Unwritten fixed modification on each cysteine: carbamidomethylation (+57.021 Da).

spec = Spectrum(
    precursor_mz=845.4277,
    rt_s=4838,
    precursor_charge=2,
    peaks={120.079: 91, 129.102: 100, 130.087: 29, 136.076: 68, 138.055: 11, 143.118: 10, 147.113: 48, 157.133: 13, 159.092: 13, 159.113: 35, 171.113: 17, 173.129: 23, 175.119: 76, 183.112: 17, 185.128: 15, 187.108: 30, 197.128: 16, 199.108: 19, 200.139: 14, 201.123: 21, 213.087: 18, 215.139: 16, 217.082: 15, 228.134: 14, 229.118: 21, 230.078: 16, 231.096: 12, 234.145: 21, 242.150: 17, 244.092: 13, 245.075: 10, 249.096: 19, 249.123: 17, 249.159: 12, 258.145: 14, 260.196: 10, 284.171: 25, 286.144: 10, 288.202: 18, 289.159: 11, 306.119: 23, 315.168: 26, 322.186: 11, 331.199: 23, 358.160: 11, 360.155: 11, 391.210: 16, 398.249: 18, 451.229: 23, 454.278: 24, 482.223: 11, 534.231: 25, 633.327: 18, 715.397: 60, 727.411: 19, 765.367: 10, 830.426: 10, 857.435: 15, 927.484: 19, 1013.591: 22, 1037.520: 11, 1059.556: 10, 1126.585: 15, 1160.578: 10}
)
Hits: {"SVFTEAQAESSVGLHK": "fairly confident"}
Modifications: none; Chemical formula: C73H116N20O26; Error: +2.3 ppm; Organism: Schistosoma mansoni; Neutral mass: 1688.841 Da
Assigned peaks: 147.113 y1 +K, 284.171 y2 +H, 454.278 y4 +GL, 727.411 y7 +SSV, 927.484 y9 +AE, 1126.585 y11 +AQ, 187.108 b2 +SV, 129.102 y1-H2O, 130.087 y1-NH3, 159.113 a2, 120.079 imm F

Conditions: In terms of species, the sample is from Schistosoma mansoni. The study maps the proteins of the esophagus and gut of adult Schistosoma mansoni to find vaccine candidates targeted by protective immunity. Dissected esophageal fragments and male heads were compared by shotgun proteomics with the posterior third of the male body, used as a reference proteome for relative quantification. Conditions of this sample: material: male head; time: adult, 45 days after mouse infection; sex: male. Proteins were digested with trypsin.